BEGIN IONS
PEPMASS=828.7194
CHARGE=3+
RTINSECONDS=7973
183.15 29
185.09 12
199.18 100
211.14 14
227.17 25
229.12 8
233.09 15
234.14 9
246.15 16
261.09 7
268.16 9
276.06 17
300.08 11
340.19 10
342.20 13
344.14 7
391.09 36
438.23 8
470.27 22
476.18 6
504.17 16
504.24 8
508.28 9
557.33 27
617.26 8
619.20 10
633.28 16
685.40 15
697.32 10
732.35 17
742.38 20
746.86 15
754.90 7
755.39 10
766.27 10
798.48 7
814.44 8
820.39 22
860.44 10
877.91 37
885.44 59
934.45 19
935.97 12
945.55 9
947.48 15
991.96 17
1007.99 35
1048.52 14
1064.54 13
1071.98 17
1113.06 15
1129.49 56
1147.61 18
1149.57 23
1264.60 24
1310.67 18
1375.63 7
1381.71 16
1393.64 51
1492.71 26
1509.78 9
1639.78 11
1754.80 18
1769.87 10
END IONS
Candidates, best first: {"LIDC[Carbamidomethyl]DIDFVEDTTSKVEEEAR": "confident"}
PTMs: carbamidomethylation on C4
Elemental formula: C104H166N26O42S
Theoretical neutral mass: 2483.1374 Da
Precursor error: -0.4 ppm
Share of listed intensity explained: 58%
Cleavages seen: 17 of 20
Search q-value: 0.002
Source protein: IP13321p (Dmel\CG15784, Q9W4C1)
Precursor neutral mass: 2483.136 Da
Annotation: 246.15 -> y2, 504.24 -> y4, 633.28 -> y5, 732.35 -> y6, 860.44 -> y7, 947.48 -> y8, 1048.52 -> y9, 1149.57 -> y10, 1264.60 -> y11, 1393.64 -> y12, 697.32 -> y12^2, 1492.71 -> y13, 746.86 -> y13^2, 1639.78 -> y14, 820.39 -> y14^2, 1754.80 -> y15, 877.91 -> y15^2, 934.45 -> y16^2, 991.96 -> y17^2, 1071.98 -> y18^2, 1129.49 -> y19^2, 227.17 -> b2, 342.20 -> b3, 617.26 -> b5, 1375.63 -> y12-18, 199.18 -> a2, 229.12 -> int ID, 276.06 -> int DC[Carbamidomethyl], 344.14 -> int DID, 391.09 -> int DC[Carbamidomethyl]D, 504.17 -> int IDC[Carbamidomethyl]D

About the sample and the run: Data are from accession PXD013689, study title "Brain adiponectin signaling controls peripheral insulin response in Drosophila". The sample originates from Drosophila melanogaster. Anti-Myc µMACS immunoprecipitation from whole larval lysate, SDS elution, trypsin digestion, nanoLC-MS/MS on EASY-nLC 1000 with Q Exactive Plus; Mascot/Proline identification, spectral-count quantification with an edgeR negative-binomial test. Cleavage enzyme: trypsin.